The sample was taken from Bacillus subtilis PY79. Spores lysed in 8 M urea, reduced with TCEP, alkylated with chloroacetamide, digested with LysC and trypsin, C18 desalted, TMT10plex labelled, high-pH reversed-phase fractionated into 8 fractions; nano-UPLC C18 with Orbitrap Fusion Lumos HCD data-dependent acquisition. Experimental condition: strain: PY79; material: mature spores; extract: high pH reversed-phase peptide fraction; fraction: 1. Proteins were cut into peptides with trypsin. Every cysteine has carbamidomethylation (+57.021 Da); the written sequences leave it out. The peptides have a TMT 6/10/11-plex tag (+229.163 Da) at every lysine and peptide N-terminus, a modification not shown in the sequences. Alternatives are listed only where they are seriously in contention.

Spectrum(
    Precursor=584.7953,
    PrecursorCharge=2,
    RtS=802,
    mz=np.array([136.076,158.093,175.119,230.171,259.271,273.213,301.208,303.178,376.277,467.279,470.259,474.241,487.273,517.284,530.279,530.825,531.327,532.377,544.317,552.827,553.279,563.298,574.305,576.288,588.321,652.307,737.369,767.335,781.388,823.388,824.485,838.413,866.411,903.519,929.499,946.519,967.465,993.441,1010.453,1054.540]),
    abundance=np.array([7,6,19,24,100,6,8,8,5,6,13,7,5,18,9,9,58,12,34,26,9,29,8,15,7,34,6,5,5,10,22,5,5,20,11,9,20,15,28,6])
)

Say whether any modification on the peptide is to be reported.
No modifications to list.

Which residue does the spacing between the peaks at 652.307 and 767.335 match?
The distance between the peaks is 115.028, which fits the residue mass of aspartate (D), 115.027.

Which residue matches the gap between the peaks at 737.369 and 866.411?
A residue mass of 129.043, that of glutamate (E), matches the observed gap of 129.042.

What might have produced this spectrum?
  ATDGYEGAR | 99%

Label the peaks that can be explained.
136.076 → imm. Y
158.093 → y1-NH3
175.119 → y1
230.171 → tag ion
273.213 → a1
301.208 → b1
303.178 → y3
517.284 → b3
574.305 → b4
652.307 → y6
737.369 → b5
767.335 → y7
838.413 → a6
866.411 → b6